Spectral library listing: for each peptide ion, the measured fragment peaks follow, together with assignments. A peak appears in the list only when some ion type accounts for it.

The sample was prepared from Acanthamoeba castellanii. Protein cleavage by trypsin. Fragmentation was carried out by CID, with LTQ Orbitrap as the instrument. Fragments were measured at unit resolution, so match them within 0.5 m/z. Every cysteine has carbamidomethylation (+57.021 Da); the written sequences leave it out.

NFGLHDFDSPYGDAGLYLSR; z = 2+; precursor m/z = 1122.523
375.27 = 11 <y3>; 538.29 = 8 <y4>; 569.51 = 7 <b5>; 684.30 = 14 <b6>;
708.55 = 12 <y6>; 779.59 = 85 <y7>; 780.60 = 25 <y7 M+1>; 831.42 = 21 <b7>;
832.56 = 9 <b7 M+1>; 894.51 = 14 <y8>; 907.14 = 68 <y16++>; 929.53 = 27 <b8-NH3>;
946.53 = 97 <b8>; 947.53 = 24 <b8 M+1>; 951.74 = 15 <y9>; 952.78 = 8 <y9 M+1>;
963.84 = 14 <y17++>; 983.15 = 9 <y18-H2O++ or b18-H2O++>; 1015.56 = 6 <b9-H2O>; 1016.59 = 20 <b9-NH3>;
1033.57 = 19 <b9>; 1034.39 = 10 <b9 M+1>; 1065.61 = 7 <y19++>; 1211.79 = 33 <y11>;
1298.82 = 100 <y12>; 1299.85 = 83 <y12 M+1>; 1448.74 = 17 <b13-NH3>; 1465.75 = 15 <b13>;
1519.62 = 7 <b14-NH3>; 1536.88 = 20 <b14>; 1537.77 = 12 <b14 M+1>; 1560.87 = 14 <y14>;
1675.86 = 38 <y15>; 1676.87 = 14 <y15 M+1>; 1706.82 = 6 <b16>; 1707.90 = 6 <b16 M+1>;
1813.01 = 15 <y16>; 1813.83 = 8 <y16 M+1>; 1925.99 = 7 <y17>
P(correct): 0.99

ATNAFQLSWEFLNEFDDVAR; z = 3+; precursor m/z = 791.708
460.40 = 19 <y4>; 505.32 = 33 <b5>; 633.39 = 23 <b6>; 677.96 = 21 <y11++>;
722.48 = 90 <y6>; 723.51 = 26 <y6 M+1>; 746.53 = 40 <b7>; 747.49 = 14 <b7 M+1>;
762.16 = 9 <b13++ or y12-H2O++>; 771.32 = 66 <y12++>; 805.55 = 17 <a8 or y13-H2O++>; 814.82 = 40 <y13++>;
815.49 = 28 <b8-H2O>; 826.73 = 77 <b14++>; 851.48 = 47 <y7>; 852.67 = 21 <y7 M+1>;
871.00 = 35 <y14++>; 935.25 = 32 <y15++>; 947.57 = 11 <y8-H2O>; 948.71 = 17 <b16-H2O++>;
965.60 = 100 <y8>; 966.63 = 46 <y8 M+1>; 1008.91 = 23 <y16++>; 1019.72 = 27 <b9>;
1064.72 = 41 <b18++>; 1078.64 = 19 <y9>; 1130.60 = 11 <b10-H2O>; 1148.63 = 50 <b10>;
1149.64 = 23 <b10 M+1>; 1295.74 = 26 <b11>; 1296.61 = 21 <b11 M+1>; 1522.85 = 11 <b13>;
1651.94 = 10 <b14>
P(correct): 0.99

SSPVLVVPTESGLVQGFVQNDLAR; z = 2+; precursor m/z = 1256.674
565.44 = 12 <b6-H2O>; 588.38 = 7 <y5>; 664.57 = 6 <b7-H2O>; 682.49 = 4 <b7>;
716.49 = 4 <y6>; 815.63 = 7 <y7>; 965.82 = 20 <y18++>; 1019.67 = 15 <y9>;
1062.72 = 9 <y20-H2O++>; 1130.72 = 17 <y10-NH3>; 1147.65 = 13 <y10>; 1266.81 = 2 <b13>;
1359.87 = 5 <y12>; 1399.81 = 5 <y13-NH3>; 1416.92 = 7 <y13>; 1417.97 = 5 <y13 M+1>;
1493.90 = 8 <b15>; 1831.01 = 100 <y17>; 1832.09 = 61 <y17 M+1>; 1930.02 = 21 <y18>;
1931.21 = 10 <y18 M+1>
P(correct): 0.99

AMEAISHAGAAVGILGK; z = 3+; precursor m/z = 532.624
203.09 = 3 <b2>; 332.23 = 2 <b3>; 403.37 = 2 <b4>; 406.35 = 2 <b8++>;
430.37 = 4 <y4>; 487.41 = 19 <y5>; 505.75 = 10 <b11++>; 540.97 = 7 <y12++>;
555.32 = 10 <b12++>; 583.84 = 4 <b13++>; 586.53 = 18 <y6>; 597.65 = 18 <y13++>;
633.20 = 29 <y14++>; 657.55 = 4 <y7>; 658.65 = 1 <y7 M+1>; 697.65 = 100 <y15++>;
763.02 = 3 <y16++>; 785.57 = 2 <y9>; 939.58 = 5 <b10>; 940.61 = 2 <b10 M+1>
P(correct): 0.99

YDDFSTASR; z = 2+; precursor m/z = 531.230
175.16 = 4 <y1>; 251.10 = 11 <a2>; 262.12 = 30 <y2>; 279.15 = 22 <b2>;
333.28 = 10 <y3>; 394.07 = 52 <b3>; 416.26 = 8 <y4-H2O>; 434.17 = 25 <y4>;
435.29 = 10 <y4 M+1>; 521.28 = 100 <y5>; 541.33 = 17 <b4>; 628.29 = 17 <b5>;
629.20 = 4 <b5 M+1>; 668.44 = 30 <y6>; 669.33 = 16 <y6 M+1>; 783.39 = 86 <y7>;
784.48 = 34 <y7 M+1>
P(correct): 0.99

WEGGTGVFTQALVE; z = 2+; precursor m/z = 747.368
431.30 = 28 <y4>; 660.34 = 73 <y6>; 669.33 = 39 <b7-H2O>; 687.42 = 44 <b7>;
688.56 = 25 <b7 M+1>; 789.44 = 37 <y7-H2O>; 807.45 = 100 <y7>; 808.49 = 23 <y7 M+1>;
1063.58 = 25 <b10>; 1134.50 = 77 <b11>; 1160.69 = 26 <y12-H2O>; 1247.65 = 93 <b12>;
1346.60 = 34 <b13>
P(correct): 0.99